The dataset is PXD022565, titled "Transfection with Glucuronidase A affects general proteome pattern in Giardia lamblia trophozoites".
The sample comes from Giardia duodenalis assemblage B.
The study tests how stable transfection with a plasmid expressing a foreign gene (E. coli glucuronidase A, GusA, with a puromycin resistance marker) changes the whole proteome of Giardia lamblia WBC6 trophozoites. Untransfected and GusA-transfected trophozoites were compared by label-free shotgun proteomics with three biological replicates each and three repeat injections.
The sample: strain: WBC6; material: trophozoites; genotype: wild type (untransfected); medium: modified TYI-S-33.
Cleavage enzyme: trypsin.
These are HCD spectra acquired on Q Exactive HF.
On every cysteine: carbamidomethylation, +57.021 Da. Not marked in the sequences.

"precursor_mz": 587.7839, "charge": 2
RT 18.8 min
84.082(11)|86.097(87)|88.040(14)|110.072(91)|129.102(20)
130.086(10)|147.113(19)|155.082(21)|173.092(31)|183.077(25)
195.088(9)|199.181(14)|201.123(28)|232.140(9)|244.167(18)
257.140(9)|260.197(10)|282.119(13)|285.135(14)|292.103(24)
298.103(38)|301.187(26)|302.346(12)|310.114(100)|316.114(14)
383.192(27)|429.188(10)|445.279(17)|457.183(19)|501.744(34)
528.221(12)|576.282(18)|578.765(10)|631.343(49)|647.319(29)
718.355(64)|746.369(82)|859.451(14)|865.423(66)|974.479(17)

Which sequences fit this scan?
EADIDGEGQIK
Conf.: 99%

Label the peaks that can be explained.
147.113 -> y1; 260.197 -> y2; 445.279 -> y4; 631.343 -> y6; 746.369 -> y7; 859.451 -> y8; 974.479 -> y9; 316.114 -> b3; 129.102 -> y1-H2O; 130.086 -> y1-NH3; 183.077 -> b2-H2O; 298.103 -> b3-H2O; 173.092 -> a2; 84.082 -> immonium K-NH3; 86.097 -> immonium L/I; 88.040 -> immonium D
Probable co-eluting peptide: DGHFAAGSMGPK, 2+, precursor 587.77. Ions: 244.167 -> y2; 301.187 -> y3; 310.114 -> b3; 457.183 -> b4; 528.221 -> b5; 576.282 -> y6; 647.319 -> y7; 718.355 -> y8; 865.423 -> y9